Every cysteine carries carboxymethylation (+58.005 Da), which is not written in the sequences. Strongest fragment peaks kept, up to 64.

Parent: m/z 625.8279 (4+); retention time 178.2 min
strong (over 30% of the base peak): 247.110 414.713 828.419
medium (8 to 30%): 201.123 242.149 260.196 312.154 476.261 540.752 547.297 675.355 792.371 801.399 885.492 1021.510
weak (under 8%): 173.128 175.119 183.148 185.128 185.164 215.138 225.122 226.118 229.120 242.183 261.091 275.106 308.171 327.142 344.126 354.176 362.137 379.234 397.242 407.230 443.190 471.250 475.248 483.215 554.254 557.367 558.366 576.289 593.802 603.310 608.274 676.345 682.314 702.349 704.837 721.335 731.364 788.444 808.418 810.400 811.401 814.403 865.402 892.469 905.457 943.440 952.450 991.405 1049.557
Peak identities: 175.119 is y1; 476.261 is y4; 547.297 is y5; 675.355 is y6; 788.444 is y7; 885.492 is y8; 242.149 is b2; 225.122 is b2-NH3
Proposed peptide: LQQHNMPHTELGTKPLQAPGFR
Chance of being right: 0.90
Mods: none
Formula: C110H174N34O31S
Monoisotopic mass: 2499.2805 Da
Error: +0.8 ppm
Intensity explained: 13%
Bonds covered: 7 of 21
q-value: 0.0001
Protein match: Membrane-associated guanylate kinase, WW and PDZ domain-containing protein 2 (MAGI2, A0A2R8MG47)
Location: 387-408
Neutral mass: 2499.282 Da

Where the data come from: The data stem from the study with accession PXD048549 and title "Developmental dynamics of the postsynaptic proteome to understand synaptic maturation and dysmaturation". The study's record names Callithrix jacchus and Mus musculus. The sample: health: normal; time: adult; extract: postsynaptic density fraction. The proteins underwent trypsin digestion. The instrument in this experiment was Q Exactive HF-X; ions were fragmented by HCD.